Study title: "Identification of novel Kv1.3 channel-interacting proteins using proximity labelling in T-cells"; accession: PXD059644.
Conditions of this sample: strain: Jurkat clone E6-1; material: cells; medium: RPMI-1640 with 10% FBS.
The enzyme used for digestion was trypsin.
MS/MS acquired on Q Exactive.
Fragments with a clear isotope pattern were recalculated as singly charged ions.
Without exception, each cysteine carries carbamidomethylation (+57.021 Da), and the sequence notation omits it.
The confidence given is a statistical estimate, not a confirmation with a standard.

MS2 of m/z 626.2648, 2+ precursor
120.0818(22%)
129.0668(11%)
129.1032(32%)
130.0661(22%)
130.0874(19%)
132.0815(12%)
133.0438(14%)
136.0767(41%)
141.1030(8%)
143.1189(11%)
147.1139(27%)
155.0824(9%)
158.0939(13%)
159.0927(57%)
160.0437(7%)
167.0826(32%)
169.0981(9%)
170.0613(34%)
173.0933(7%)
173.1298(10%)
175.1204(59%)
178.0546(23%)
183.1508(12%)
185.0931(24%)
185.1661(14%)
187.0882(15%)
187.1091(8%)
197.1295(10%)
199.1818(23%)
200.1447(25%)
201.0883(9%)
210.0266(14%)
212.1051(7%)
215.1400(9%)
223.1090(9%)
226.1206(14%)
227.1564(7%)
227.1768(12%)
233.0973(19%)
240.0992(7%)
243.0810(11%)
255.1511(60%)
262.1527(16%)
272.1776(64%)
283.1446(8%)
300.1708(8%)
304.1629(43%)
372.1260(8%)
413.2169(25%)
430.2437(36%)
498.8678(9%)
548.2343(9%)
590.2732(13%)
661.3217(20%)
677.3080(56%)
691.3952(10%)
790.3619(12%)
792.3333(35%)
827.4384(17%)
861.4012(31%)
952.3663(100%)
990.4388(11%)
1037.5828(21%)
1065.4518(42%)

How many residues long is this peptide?
The peptide is 10 residues long.

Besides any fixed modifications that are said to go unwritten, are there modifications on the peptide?
Nope.

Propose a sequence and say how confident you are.
WLCDSCPASR
Assignment confidence: secure, 99%
Competing matches: nothing close

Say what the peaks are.
mz,ion
133.04,imm(C(cam))
158.09,y(1)-NH3
159.09,imm(W)
175.12,y(1)
262.15,y(2)
272.18,a(2)
300.17,b(2)
413.22,y(4)-NH3
430.24,y(4)
590.27,y(5)
677.31,y(6)
792.33,y(7)
952.37,y(8)
1065.45,y(9)

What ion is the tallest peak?
Peak at m/z 952.3663, assigned y(8): the last 8 residues (CDSCPASR), charge 1+.

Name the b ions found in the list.
b2.

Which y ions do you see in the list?
y1, y2, y4, y5, y6, y7, y8 and y9.